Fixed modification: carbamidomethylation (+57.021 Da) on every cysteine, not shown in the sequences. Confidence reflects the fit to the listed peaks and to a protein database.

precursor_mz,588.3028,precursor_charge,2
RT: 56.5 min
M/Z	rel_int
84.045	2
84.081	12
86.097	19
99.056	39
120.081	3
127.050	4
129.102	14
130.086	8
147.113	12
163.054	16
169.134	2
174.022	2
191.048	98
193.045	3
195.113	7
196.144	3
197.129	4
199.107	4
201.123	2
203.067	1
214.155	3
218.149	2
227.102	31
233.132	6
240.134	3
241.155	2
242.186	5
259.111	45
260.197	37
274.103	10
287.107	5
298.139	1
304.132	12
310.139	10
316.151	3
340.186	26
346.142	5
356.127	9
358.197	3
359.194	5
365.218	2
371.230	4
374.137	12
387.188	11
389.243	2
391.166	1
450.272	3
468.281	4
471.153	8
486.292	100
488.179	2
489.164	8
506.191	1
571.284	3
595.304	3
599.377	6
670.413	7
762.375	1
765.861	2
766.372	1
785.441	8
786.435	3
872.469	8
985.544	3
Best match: [+43.0058]-M[+15.9949]ISDAIPELK
Confidence: very strong
Runners-up: -
Modified residues: carbamylation on the N-terminus and oxidation on M1
Precursor mass error: +0.6 ppm
Cleavages seen: 9 of 9
Taxon: Homo sapiens
Measured neutral mass: 1174.591 Da
Explained peaks: y1 = 147.113; y2 = 260.197; y3 = 389.243; y4 = 486.292; y5 = 599.377; y6 = 670.413; y7 = 785.441; y8 = 872.469; b1 = 191.048; b2 = 304.132; b3 = 391.166; b4 = 506.191; y1-H2O = 129.102; y1-NH3 = 130.086; y2-H2O = 242.186; y3-H2O = 371.230; y4-H2O = 468.281; b2-CH4SO = 240.134; b4-H2O = 488.179; a1 = 163.054; int PE-CO = 199.107; int IS = 201.123; int SD = 203.067; int PE = 227.102; int SDA = 274.103; int ISD-H2O = 298.139; int ISD = 316.151; int IPE = 340.186; int ISDA = 387.188; immonium E-H2O = 84.045; immonium K-NH3 = 84.081; immonium L/I = 86.097

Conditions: Sample from Homo sapiens. Proteolysis was carried out with trypsin. The fragments were produced by HCD.